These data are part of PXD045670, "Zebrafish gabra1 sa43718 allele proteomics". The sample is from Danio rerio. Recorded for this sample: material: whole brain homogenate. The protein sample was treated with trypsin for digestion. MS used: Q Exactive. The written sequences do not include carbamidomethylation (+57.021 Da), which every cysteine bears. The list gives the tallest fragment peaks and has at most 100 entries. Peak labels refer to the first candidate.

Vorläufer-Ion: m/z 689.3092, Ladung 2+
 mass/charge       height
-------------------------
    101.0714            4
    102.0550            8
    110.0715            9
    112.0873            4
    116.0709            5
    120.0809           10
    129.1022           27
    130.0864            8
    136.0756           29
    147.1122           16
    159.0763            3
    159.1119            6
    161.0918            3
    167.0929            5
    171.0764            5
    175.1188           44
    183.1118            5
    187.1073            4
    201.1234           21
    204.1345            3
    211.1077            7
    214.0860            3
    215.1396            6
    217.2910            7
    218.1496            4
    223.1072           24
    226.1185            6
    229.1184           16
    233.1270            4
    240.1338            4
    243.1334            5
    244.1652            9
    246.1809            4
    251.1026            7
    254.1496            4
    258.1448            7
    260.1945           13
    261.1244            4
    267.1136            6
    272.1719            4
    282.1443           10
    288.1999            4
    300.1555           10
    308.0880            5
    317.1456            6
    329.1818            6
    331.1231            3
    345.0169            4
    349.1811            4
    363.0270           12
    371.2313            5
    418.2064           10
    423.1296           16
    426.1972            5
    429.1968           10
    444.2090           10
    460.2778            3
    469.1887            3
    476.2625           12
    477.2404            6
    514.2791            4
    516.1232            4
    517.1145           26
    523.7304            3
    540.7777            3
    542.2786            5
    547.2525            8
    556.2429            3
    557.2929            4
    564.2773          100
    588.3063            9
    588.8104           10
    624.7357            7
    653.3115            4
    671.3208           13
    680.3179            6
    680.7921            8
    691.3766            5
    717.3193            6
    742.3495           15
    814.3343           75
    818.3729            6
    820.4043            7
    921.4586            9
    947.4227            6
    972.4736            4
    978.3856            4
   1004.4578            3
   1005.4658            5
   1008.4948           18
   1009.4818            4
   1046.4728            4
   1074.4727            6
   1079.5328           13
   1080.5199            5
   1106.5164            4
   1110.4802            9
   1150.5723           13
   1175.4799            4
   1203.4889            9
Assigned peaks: 102.0550 is immonium E, 112.0873 is immonium R-17, 136.0756 is immonium Y, 175.1188 is y1, 223.1072 is a2, 251.1026 is b2, 418.2064 is y6^2, 547.2525 is y4-17, 564.2773 is y4, 680.7921 is precursor-17^2, 814.3343 is b6, 818.3729 is y6-17, 947.4227 is y7-17, 1110.4802 is y8-17, 1203.4889 is b9
Proposed peptide: SYYERDPYER - 0.95
PTMs: none | Formula: C61H84N16O21 | Calculated monoisotopic mass: 1376.5997 Da | Precursor mass error: +3.0 ppm | Matched intensity: 36% | Backbone bonds with an ion: 4 of 9 | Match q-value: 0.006 | Source protein: RNA-binding protein 14 (zgc:77262, Q6P0G2) | Residues: 207-216 | Organism: Danio rerio | Precursor neutral mass: 1376.604 Da
Further peaks fit a co-eluting peptide: EVAASTETLQSSR (2+), giving 229.1184 is b2, 300.1555 is b3, 349.1811 is y3, 477.2404 is y4, 691.3766 is y6, 921.4586 is y8, 1008.4948 is y9, 1079.5328 is y10, 1150.5723 is y11